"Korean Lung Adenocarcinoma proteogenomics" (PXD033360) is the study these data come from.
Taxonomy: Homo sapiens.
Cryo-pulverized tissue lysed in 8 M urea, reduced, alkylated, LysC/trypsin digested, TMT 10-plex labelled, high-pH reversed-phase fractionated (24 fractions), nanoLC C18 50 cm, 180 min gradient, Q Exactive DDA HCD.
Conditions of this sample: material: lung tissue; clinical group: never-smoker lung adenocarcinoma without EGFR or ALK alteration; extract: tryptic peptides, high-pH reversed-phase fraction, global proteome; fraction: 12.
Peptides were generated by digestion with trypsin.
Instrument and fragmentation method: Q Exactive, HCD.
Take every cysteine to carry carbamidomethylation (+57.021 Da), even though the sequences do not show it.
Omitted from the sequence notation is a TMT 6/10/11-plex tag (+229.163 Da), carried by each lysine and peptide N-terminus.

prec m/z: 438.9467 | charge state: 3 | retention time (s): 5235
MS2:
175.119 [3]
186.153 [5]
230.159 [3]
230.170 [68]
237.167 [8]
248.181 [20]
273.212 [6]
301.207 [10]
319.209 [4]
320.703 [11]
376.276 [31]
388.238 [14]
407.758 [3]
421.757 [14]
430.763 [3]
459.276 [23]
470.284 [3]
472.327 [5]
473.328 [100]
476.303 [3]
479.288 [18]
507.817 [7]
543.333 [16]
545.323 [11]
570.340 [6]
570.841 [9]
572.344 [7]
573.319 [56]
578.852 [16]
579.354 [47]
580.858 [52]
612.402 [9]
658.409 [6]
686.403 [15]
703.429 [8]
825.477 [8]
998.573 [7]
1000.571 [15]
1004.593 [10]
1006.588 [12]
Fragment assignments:
y1 +K 376.276
y2 +P 473.328
y2++ 237.167
y7++ 507.817
b1 +A 301.207
b2 +S 388.238
b3 +A 459.276
b4 +N 573.319
b5 +L 686.403
b6++ +R 421.757
b7++ +P 470.284
y3-NH3 612.402
b6-NH3 825.477
a1 273.212
a4 545.323
a5 658.409
cleaved tag 230.170
Candidate sequences: {"ASANLRPK": "very strong, 99%"}
Modifications: only the fixed ones | Molecular formula: C52[13C]8H105N15[15N]2O15 | Precursor mass error: -0.2 ppm | Backbone bonds with an ion: 7 of 7 | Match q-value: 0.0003 | From protein: General transcription factor 3C polypeptide 1 (GTF3C1, Q12789) | Location: 500-507 | Organism: Homo sapiens | Residues the ladder does not order: none